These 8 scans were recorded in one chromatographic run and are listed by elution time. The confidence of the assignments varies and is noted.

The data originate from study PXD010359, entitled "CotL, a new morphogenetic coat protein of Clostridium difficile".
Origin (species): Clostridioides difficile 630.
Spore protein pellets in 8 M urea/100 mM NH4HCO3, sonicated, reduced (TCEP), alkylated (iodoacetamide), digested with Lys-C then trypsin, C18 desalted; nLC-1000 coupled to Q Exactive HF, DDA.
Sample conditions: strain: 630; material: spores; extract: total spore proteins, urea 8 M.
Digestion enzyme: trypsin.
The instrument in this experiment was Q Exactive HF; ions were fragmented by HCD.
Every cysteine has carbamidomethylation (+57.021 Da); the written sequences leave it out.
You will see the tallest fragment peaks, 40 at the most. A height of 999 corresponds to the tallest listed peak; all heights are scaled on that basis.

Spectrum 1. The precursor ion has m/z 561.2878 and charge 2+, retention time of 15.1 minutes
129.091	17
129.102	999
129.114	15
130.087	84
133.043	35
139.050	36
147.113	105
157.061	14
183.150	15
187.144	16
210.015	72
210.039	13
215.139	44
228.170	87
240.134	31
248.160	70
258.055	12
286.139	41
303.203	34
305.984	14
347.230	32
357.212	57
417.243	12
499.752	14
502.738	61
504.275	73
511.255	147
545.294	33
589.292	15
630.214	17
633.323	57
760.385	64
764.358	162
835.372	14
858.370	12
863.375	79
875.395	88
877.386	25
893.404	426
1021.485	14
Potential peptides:
1) VKEMESNGVK selected as M+1 (99%)
Mods: none
Calculated mass: 1119.5594 Da
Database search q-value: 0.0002
Protein match: Aminotransferase (aspC, Q18CJ7)
Identified fragments:
147.11  y1 +K
303.20  y3 +GV
417.24  y4 +N
504.28  y5 +S
633.32  y6 +E
764.36  y7 +M
893.40  y8 +E
1021.49  y9 +K
511.26  y9^2+
228.17  b2 +VK
357.21  b3 +E
875.40  b8
129.10  y1-18
130.09  y1-17
502.74  y9-17^2+
858.37  b8-17

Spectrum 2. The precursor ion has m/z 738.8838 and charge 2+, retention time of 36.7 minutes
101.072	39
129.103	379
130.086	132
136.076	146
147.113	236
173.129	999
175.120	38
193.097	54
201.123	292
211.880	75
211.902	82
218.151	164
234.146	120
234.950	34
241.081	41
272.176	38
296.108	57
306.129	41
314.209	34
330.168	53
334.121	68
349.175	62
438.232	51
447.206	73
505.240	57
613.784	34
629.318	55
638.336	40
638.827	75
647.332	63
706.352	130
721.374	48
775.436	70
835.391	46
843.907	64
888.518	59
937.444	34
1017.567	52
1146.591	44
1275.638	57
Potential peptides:
1) TVEEELKDNSLAK selected as M+1 (99%)
Mods: none
Calculated mass: 1474.7515 Da
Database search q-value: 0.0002
Protein match: Recombinase Tn1549-like, CTn2-Orf34 (CD630_04360, Q188M4)
Identified fragments:
147.11  y1 +K
218.15  y2 +A
647.33  y6
775.44  y7 +K
888.52  y8 +L
1017.57  y9 +E
1146.59  y10 +E
1275.64  y11 +E
638.34  y11^2+
201.12  b2 +TV
330.17  b3 +E
129.10  y1-18
130.09  y1-17
314.21  y3-17
629.32  y6-18
173.13  a2

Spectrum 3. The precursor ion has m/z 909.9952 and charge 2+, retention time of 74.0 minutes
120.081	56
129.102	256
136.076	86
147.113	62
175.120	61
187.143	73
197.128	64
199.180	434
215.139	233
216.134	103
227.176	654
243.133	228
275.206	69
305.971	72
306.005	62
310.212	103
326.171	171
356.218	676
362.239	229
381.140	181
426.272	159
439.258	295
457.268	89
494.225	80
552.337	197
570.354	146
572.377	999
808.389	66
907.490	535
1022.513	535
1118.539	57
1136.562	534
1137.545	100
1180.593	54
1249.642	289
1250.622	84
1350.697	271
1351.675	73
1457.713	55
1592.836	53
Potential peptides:
1) ILELTLNN(+0.98)GYDPISKK (99%)
Mods: deamidation on N8
Calculated mass: 1817.9775 Da
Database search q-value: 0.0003
Identified fragments:
147.11  y1 +K
275.21  y2 +K
362.24  y3 +S
572.38  y5 +PI
907.49  y8 +GYD
1022.51  y9 +N(+0.98)
1136.56  y10 +N
1249.64  y11 +L
1350.70  y12 +T
1592.84  y14 +EL
227.18  b2 +IL
356.22  b3 +E
570.35  b5 +LT
129.10  y1-18
1118.54  y10-18
552.34  b5-18
199.18  a2
187.14  internal LT-28
197.13  internal LT-18
215.14  internal LT
216.13  internal SK
243.13  internal LE
326.17  internal DPI
426.27  internal PISK
457.27  internal LELT
136.08  Imm-Y

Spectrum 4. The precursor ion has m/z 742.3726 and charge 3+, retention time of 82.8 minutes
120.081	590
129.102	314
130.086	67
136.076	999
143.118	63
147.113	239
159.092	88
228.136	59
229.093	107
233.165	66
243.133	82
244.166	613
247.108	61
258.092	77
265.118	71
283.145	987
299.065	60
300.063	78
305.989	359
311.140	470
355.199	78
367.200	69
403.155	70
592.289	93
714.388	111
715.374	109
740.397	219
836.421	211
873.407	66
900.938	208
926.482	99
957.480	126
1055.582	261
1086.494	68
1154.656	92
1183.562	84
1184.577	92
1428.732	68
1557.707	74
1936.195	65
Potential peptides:
1) YFLEDESWVAIRPSGTEPK selected as M+1 (99%)
Mods: none
Calculated mass: 2223.0848 Da
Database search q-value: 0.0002
Protein match: Phosphoglucomutase (pgm, Q186D0)
Identified fragments:
147.11  y1 +K
244.17  y2 +P
1055.58  y10
1154.66  y11 +V
714.39  y13^2+ +SW
836.42  y15^2+ +DE
900.94  y16^2+ +E
957.48  y17^2+ +L
311.14  b2 +YF
129.10  y1-18
130.09  y1-17
355.20  y3-18
283.15  a2
243.13  internal LE
120.08  Imm-F
136.08  Imm-Y
159.09  Imm-W

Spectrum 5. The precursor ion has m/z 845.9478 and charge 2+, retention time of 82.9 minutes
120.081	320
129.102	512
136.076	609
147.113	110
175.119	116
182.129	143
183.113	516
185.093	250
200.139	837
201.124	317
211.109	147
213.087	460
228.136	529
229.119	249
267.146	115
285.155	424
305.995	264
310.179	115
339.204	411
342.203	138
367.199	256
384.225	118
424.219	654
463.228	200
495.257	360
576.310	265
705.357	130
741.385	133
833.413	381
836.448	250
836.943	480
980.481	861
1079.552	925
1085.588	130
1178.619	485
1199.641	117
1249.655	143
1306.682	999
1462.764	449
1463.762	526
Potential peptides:
1) QVGVGAVVFQELSNSR selected as M+1 (99%)
Mods: none
Calculated mass: 1688.8846 Da
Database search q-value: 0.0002
Protein match: Arginine--tRNA ligase (argS, Q189Q7)
Identified fragments:
175.12  y1 +R
463.23  y4 +SNS
576.31  y5 +L
705.36  y6 +E
833.41  y7 +Q
980.48  y8 +F
1079.55  y9 +V
1178.62  y10 +V
1249.66  y11 +A
1306.68  y12 +G
1462.76  y14 +GV
228.14  b2 +QV
285.16  b3 +G
384.23  b4 +V
211.11  b2-17
267.15  b3-18
367.20  b4-17
424.22  b5-17
495.26  b6-17
200.14  a2
836.45  precursor-18^2+
836.94  precursor-17^2+
183.11  internal LS-18
201.12  internal LS
120.08  Imm-F
1463.76  y14 M+1

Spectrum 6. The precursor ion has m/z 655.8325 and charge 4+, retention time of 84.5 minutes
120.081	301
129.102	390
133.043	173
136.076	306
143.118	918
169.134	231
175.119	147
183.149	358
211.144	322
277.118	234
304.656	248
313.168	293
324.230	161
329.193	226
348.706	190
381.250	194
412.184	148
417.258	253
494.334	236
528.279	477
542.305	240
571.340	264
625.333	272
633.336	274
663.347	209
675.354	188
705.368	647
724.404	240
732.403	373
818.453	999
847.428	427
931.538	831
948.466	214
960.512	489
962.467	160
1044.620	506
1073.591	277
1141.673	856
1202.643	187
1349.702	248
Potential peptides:
1) VKEGNPVCESGIFEILDVTDKNR selected as M+1 (99%)
Mods: only the fixed ones
Calculated mass: 2618.3010 Da
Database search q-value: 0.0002
Protein match: L-threonine 3-dehydrogenase (CD630_17920, Q187A2)
Identified fragments:
175.12  y1 +R
417.26  y3 +KN
633.34  y5 +TD
732.40  y6 +V
847.43  y7 +D
960.51  y8 +L
1073.59  y9 +I
1202.64  y10 +E
1349.70  y11 +F
675.35  y11^2+
948.47  y16^2+
528.28  b5
625.33  b6 +P
313.17  b6^2+
724.40  b7 +V
211.14  b2-17
304.66  b6-17^2+
120.08  Imm-F
133.04  Imm-C(cam)

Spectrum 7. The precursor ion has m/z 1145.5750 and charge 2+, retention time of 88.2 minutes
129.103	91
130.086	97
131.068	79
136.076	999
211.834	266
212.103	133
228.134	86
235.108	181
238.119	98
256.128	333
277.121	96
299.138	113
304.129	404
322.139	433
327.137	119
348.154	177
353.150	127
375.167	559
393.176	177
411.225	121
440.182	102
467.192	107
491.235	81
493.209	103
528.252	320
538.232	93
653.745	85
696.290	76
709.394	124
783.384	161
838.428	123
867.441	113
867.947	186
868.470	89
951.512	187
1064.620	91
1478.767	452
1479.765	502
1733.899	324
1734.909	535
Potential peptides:
1) YASAYPGTPSTEILENIATYK selected as M+1 (90%)
Mods: none
Calculated mass: 2288.1212 Da
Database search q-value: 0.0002
Protein match: Indolepyruvate oxidoreductase subunit IorA (iorA, Q181W5)
Identified fragments:
411.23  y3 +TYK
709.39  y6 +NIA
838.43  y7 +E
951.51  y8 +L
1478.77  y13
1733.90  y16 +PGT
867.44  y16^2+
235.11  b2 +YA
322.14  b3 +S
393.18  b4 +A
129.10  y1-18
130.09  y1-17
304.13  b3-18
375.17  b4-18
538.23  b5-18
228.13  internal NI
238.12  internal PGT-18
256.13  internal PGT
136.08  Imm-Y
867.95  y16^2+ M+1
1479.77  y13 M+1
1734.91  y16 M+1

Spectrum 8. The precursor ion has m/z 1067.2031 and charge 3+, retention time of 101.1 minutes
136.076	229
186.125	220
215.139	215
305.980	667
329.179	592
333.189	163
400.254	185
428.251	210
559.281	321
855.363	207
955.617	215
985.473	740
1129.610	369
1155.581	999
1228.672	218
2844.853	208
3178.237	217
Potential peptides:
1) TLNVPFAM(+15.99)ADATSLTEAGYVGEDVENILLK selected as M+2 (60%)
2) another sequence or form (40%)
Identified fragments:
1129.61  y10
1228.67  y11 +V
215.14  b2 +TL
329.18  b3 +N
428.25  b4 +V
400.25  a4
136.08  Imm-Y